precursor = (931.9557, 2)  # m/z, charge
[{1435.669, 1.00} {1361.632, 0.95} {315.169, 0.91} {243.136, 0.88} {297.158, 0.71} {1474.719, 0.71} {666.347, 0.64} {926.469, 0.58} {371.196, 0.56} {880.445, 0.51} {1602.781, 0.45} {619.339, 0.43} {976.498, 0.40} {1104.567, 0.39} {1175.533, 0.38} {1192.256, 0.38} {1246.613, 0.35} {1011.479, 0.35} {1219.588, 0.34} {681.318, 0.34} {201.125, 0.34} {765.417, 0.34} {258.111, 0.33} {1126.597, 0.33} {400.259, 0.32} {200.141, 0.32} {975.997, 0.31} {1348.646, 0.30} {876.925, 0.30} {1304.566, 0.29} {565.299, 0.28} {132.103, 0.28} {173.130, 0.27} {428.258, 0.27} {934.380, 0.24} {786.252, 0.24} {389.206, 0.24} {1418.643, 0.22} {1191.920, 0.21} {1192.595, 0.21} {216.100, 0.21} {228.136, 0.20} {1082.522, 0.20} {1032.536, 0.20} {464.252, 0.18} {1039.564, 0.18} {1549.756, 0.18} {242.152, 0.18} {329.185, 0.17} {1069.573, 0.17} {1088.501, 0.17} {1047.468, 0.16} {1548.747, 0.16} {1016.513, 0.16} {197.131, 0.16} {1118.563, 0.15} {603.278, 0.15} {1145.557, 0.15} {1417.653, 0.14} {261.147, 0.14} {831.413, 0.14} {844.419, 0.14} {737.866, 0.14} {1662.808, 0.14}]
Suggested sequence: VTNLSEDTRETDLQEL, probability 0.99
Chemical formula: C76H127N21O33
Monoisotopic mass: 1861.8905 Da
Precursor error: +3.4 ppm
Explained intensity: 60%
Observed mass: 1861.897 Da
Peak annotations:
| m/z | ion |
|---|---|
| 132.103 | y1 |
| 173.130 | a2 |
| 200.141 | int NL-CO |
| 201.125 | b2 |
| 216.100 | int TN |
| 228.136 | int NL |
| 242.152 | int LQ |
| 243.136 | y2-H2O |
| 258.111 | int QE |
| 261.147 | y2 |
| 297.158 | b3-H2O |
| 315.169 | b3 |
| 329.185 | int TNL |
| 371.196 | y3-H2O |
| 389.206 | y3 |
| 400.259 | a4 |
| 428.258 | b4 |
| 681.318 | b12++ |
| 737.866 | b13++ |
| 1016.513 | b9 |
| 1104.567 | y9 |
| 1145.557 | b10 |
| 1219.588 | y10 |
| 1246.613 | b11 |
| 1348.646 | y11 |
| 1361.632 | b12 |
| 1417.653 | y12-H2O |
| 1418.643 | y12-NH3 |
| 1435.669 | y12 |
| 1474.719 | b13 |
| 1548.747 | y13 |
| 1549.756 | y13 isotope |
| 1602.781 | b14 |
| 1662.808 | y14 |

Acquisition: Species of origin: Homo sapiens. For these spectra the fragmentation method was HCD.